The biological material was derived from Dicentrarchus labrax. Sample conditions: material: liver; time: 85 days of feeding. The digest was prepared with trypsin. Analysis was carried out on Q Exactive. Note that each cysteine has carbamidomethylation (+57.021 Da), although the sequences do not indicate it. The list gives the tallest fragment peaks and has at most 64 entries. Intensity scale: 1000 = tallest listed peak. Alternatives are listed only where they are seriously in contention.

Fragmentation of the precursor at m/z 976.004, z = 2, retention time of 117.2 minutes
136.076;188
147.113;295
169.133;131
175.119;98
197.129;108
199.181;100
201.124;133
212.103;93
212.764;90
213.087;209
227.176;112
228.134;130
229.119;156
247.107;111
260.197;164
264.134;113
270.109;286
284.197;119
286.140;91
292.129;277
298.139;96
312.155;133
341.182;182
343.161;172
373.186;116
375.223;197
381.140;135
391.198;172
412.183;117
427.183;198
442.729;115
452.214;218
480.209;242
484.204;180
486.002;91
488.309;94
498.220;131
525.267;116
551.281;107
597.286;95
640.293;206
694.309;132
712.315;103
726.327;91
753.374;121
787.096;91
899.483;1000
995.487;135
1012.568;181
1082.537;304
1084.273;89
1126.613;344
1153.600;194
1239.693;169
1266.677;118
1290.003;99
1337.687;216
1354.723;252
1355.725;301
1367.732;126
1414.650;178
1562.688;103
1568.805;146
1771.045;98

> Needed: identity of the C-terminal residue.
Lysine, K.

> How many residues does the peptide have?
Peptide length = 18 residues.

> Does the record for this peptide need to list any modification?
No, none to report.

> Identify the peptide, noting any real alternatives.
VEGPDVDINLPEANIDLK
Certainty: near certain
Runners-up: none

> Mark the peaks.
147.113 y1; 201.124 a2; 229.119 b2; 260.197 y2; 270.109 int GPD; 286.140 b3; 298.139 int PEA; 312.155 int PDV; 343.161 int DIN; 375.223 y3; 412.183 int PEAN; 427.183 int PDVD; 480.209 b5-H2O; 488.309 y4; 498.220 b5; 525.267 int PEANI; 597.286 b6; 640.293 int PEANID; 694.309 b7-H2O; 712.315 b7; 899.483 y8; 1012.568 y9; 1126.613 y10; 1239.693 y11; 1337.687 y12-NH3; 1354.723 y12; 1355.725 y12 isotope; 1568.805 y14

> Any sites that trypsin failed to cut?
No missed cleavages.

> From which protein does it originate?
PDZ domain-containing protein (A0A8P4KK15), residues 1123 to 1140.